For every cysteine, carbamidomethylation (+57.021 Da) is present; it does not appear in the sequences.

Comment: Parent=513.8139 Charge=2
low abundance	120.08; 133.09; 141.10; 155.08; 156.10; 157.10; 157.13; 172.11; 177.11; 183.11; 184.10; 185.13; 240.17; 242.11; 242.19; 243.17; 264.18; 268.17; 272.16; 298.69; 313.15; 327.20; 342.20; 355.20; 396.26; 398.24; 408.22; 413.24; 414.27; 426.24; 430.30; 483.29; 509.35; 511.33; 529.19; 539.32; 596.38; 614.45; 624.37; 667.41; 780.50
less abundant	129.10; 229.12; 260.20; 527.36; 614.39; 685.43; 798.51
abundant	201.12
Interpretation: DIIASPGIKL
How sure: near certain
Error: +1.1 ppm; Share of listed intensity explained: 84%; Protein's organism: Trichoplusia ni; Neutral mass: 1025.613 Da; Residues the ladder does not order: D1-I2, G7-I8, K9-L10
Identified fragments: {"int. PG": 155.08, "int. IA-CO": 157.13, "int. IA": 185.13, "a2": 201.12, "b2": 229.12, "int. SPG": 242.11, "y2-H2O": 242.19, "y2-NH3": 243.17, "y2": 260.20, "y5++": 264.18, "int. PGI": 268.17, "int. IAS": 272.16, "y6-H2O++": 298.69, "int. ASPG": 313.15, "b3": 342.20, "int. SPGI": 355.20, "int. PGIK": 396.26, "b4": 413.24, "y4": 430.30, "y5": 527.36, "y6-H2O": 596.38, "y6": 614.39, "y7-H2O": 667.41, "y7": 685.43, "y8-H2O": 780.50, "y8": 798.51}

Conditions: Origin (species): Trichoplusia ni. Experimental condition: strain: High Five cells; material: purified recombinant human UBR4/KCMF1/CALM1 complex with copurified insect proteins; extract: HisTrap affinity and size-exclusion purification. Enzyme used for proteolysis: Asp-N. The fragmentation method was HCD, and the measurements were made on Orbitrap Exploris 480.